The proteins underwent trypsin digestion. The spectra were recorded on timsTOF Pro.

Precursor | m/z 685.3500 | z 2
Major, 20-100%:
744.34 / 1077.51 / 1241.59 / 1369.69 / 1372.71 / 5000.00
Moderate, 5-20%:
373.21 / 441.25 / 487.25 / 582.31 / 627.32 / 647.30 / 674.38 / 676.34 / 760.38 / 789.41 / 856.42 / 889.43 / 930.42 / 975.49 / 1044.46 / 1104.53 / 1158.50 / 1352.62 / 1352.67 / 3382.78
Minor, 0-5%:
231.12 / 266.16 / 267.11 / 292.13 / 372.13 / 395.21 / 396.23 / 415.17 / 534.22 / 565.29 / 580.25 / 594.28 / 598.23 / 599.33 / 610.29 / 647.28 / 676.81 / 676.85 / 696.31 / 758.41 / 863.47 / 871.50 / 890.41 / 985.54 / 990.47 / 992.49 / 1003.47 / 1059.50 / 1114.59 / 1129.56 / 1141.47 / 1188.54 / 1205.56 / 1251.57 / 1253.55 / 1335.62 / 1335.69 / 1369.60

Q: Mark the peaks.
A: prec 1369.69 | y10 1241.59 | y9 1104.53 | y8 975.49 | prec-H2O++ 676.34 | y6 674.38 | y7 789.41 | b5 696.31 | b2 266.16 | b3 395.21

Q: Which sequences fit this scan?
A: KHEWDSIALDR
Conf.: 99%
Probably co-isolated: VINNWPC[Carbamidomethyl]NPEK, charge 2, m/z 685.83; its peaks: y3 373.21 | b4 441.25 | y4 487.25 | b5 627.32 | y5 647.28 | y6 744.34 | y7 930.42 | y8 1044.46 | y9 1158.50